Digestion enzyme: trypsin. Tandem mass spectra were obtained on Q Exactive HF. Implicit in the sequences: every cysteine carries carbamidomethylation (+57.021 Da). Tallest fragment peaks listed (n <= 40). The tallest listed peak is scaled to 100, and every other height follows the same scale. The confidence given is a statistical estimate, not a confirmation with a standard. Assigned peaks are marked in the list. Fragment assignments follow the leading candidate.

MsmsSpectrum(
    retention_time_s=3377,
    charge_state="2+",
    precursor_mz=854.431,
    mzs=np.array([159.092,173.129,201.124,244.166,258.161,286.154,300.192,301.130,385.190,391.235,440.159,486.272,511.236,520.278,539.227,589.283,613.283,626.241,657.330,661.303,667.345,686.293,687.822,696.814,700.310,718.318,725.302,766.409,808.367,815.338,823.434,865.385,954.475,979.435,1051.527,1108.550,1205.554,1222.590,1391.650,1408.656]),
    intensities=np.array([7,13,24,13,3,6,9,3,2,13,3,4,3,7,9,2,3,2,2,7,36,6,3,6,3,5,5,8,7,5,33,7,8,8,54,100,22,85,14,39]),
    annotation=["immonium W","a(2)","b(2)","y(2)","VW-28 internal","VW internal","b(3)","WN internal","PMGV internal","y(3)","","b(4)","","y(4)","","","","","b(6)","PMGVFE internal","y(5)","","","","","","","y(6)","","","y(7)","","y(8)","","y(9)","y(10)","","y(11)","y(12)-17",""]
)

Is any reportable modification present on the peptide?
No, nothing to report.

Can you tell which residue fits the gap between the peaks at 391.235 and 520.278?
Observed 129.043, residue mass 129.043, matched to glutamate (E).

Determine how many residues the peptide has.
Length: 15 residues.

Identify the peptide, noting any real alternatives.
TVVWNGPMGVFEFPK
Certainty: confident

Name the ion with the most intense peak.
The ion y(10) gives the peak at m/z 1108.550; it corresponds to the last 10 residues (GPMGVFEFPK), charge 1+.

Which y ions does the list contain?
y2, y3, y4, y5, y6, y7, y8, y9, y10 and y11.